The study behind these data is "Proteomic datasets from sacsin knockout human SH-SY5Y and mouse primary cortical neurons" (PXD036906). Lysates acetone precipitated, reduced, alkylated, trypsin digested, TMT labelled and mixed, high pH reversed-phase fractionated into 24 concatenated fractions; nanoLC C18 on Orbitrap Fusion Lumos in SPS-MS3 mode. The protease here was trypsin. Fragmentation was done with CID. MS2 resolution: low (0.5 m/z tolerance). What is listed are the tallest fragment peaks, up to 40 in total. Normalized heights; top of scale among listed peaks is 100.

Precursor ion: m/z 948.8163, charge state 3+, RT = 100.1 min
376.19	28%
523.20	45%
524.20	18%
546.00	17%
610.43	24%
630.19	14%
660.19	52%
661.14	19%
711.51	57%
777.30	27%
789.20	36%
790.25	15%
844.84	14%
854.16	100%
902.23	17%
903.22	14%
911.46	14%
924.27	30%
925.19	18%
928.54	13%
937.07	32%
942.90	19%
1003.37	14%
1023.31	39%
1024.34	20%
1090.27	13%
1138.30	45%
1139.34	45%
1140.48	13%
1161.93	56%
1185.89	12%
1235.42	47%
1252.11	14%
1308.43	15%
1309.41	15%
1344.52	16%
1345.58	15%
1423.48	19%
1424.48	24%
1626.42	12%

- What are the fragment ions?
  y1 +K[TMT6plex] = 376.19, y2 +F = 523.20, y3 +H = 660.19, y4 +E = 789.20, y5 +L = 902.23, y6 +T = 1003.37, y7 +S = 1090.27, y8(2+) +E = 610.43, y10(2+) +SD = 711.51, y13(2+) +GLD = 854.16, y14(2+) +D = 911.46, b4 = 630.19, b5 +F = 777.30, b6 +F = 924.27, b7 +V = 1023.31, b8 +D = 1138.30, b10 +GL = 1308.43, b11 +D = 1423.48, b19(2+) = 1161.93, b20(2+) +F = 1235.42, y13-18(2+) = 844.84, precursor-18(3+) = 942.90, y2 isotope = 524.20, y3 isotope = 661.14, y4 isotope = 790.25, b6 isotope = 925.19, b7 isotope = 1024.34, b10 isotope = 1309.41

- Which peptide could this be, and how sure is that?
  1. [TMT6plex]-LASEFFVDGLDSDESTLEHFK[TMT6plex] (prob. 99%)

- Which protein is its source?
  Coiled-coil domain containing 32 (Ccdc32, Q3UHY7), residues 120 to 140.

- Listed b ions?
  b4, b5, b6, b7, b8, b10, b11, b19 and b20.

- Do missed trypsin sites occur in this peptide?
  None.